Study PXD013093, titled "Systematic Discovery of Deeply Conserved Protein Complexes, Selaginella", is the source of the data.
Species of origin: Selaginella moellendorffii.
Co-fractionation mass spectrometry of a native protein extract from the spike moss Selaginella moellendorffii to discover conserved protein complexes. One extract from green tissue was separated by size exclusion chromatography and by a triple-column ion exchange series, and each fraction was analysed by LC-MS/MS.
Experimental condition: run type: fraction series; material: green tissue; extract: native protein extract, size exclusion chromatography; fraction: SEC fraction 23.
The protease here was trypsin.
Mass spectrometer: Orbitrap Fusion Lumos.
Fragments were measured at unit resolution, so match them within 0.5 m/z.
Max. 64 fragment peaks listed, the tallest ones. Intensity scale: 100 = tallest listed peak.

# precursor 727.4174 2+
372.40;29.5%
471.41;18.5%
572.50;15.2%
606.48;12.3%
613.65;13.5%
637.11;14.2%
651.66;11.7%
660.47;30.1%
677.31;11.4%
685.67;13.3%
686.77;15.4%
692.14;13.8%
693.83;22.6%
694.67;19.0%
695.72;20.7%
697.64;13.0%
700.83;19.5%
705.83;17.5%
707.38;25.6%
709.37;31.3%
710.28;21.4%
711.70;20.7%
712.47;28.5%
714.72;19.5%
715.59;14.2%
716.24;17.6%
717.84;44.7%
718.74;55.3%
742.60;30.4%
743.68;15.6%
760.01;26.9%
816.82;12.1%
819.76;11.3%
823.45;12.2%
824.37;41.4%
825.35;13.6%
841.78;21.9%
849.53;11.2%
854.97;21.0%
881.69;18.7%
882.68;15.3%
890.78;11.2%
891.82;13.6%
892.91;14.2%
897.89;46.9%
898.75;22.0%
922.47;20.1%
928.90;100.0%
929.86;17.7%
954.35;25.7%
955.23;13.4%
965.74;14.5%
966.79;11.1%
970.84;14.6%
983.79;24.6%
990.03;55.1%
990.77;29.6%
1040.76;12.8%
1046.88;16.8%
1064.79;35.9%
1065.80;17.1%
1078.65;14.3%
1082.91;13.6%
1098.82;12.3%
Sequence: EILQEVGLTVPQK [99%]
Modifications: none
Theoretical neutral mass: 1452.8188 Da
Matched intensity: 28%
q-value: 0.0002
Measured neutral mass: 1452.820 Da
Order not fixed by the main ion series: E1-L3, P11-K13
Fragment assignments: 372.40: y3, 471.41: y4, 572.50: y5, 613.65: b5, 685.67: y6, 712.47: b6, 718.74: parent-H2O(2+), 742.60: y7, 743.68: y7+i, 841.78: y8, 965.74: b9-H2O, 966.79: b9-H2O+i, 970.84: y9, 983.79: b9, 1064.79: b10-H2O, 1065.80: b10-H2O+i, 1082.91: b10, 1098.82: y10